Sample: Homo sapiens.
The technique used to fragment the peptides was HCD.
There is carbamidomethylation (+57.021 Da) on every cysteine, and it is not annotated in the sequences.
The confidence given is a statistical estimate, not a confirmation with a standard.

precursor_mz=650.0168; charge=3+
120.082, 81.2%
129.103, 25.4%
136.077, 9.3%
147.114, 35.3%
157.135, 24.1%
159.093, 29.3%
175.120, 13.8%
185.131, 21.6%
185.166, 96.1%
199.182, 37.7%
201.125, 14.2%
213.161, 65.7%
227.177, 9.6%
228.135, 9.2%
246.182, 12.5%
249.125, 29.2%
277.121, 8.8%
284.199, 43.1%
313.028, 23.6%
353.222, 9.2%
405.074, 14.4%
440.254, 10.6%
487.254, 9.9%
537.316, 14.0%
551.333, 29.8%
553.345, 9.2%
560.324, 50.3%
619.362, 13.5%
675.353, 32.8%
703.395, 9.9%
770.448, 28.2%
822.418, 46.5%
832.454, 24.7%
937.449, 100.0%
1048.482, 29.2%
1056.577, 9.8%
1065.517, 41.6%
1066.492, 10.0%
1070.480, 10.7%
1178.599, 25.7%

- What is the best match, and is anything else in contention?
  1. IVAISSAQLQDFDWQVK - 99%

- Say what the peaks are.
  [(937.449, "y7"), (185.166, "a2"), (120.082, "immonium F"), (213.161, "b2"), (560.324, "y4"), (822.418, "y6"), (284.199, "b3"), (1065.517, "y8"), (147.114, "y1"), (675.353, "y5"), (159.093, "immonium W"), (1048.482, "y8-NH3"), (770.448, "b8"), (1178.599, "y9"), (129.103, "y1-H2O"), (157.135, "int AI-CO"), (185.131, "int AI"), (201.125, "int IS"), (246.182, "y2"), (228.135, "int QV"), (553.345, "b6-H2O")]

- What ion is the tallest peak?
  You are looking at y7 at m/z 937.449, which corresponds to the last 7 residues (DFDWQVK), charge 1+.

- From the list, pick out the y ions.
  y1, y2, y4, y5, y6, y7, y8 and y9.